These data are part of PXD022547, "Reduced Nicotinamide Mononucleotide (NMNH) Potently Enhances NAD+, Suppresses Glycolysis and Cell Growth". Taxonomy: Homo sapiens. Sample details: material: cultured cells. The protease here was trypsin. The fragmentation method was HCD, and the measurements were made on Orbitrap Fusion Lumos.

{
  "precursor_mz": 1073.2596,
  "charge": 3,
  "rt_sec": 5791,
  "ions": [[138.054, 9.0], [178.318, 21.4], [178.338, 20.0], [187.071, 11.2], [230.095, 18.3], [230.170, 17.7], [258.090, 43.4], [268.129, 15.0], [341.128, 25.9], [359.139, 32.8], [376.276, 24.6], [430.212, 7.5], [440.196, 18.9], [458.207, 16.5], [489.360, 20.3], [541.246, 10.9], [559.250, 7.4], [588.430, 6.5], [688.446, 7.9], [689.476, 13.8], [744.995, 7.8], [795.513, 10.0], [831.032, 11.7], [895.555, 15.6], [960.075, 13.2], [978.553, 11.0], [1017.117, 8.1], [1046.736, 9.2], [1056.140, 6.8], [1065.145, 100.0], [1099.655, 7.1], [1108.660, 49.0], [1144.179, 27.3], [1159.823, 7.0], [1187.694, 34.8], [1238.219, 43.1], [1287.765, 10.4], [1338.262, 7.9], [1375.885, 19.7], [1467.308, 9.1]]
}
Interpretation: GEVPC(cam)TVTSASPLEEATLSELK(tmt)TVLK(tmt)
Match confidence: 99%
Modified residues: carbamidomethylation on C5, a TMT 6/10/11-plex tag on K22 and a TMT 6/10/11-plex tag on K26; Formula: C135[13C]8H243N31[15N]2O47S; Calculated mass: 3216.7569 Da; Precursor error: +0.0 ppm; Share of listed intensity explained: 84%; Backbone bonds with an ion: 20 of 25; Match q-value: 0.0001; From protein: ATP synthase peripheral stalk subunit OSCP, mitochondrial (ATP5PO, P48047); Protein positions: 137-162; Taxon: Homo sapiens; Neutral mass: 3216.757 Da; Order not shown by the fragments: G1-E2, V3-C5, P12-L13, S19-E20
Peak labels: y1+ 376.276, y2+ 489.360, y3+ 588.430, y4+ 689.476, y5+ 1046.736, y6+ 1159.823, y8+ 1375.885, y8++ 688.446, y9++ 744.995, y10++ 795.513, y11++ 831.032, y12++ 895.555, y13++ 960.075, y15++ 1065.145, y16++ 1108.660, y17++ 1144.179, y18++ 1187.694, y19++ 1238.219, y20++ 1287.765, y21++ 1338.262, b2+ 187.071, y15-H2O++ 1056.140, y16-H2O++ 1099.655, b3-H2O+ 268.129, PC(cam)-CO internal 230.095, PC(cam) internal 258.090, PC(cam)T-H2O internal 341.128, PC(cam)T internal 359.139, VPC(cam)T internal 458.207, tag ion 230.170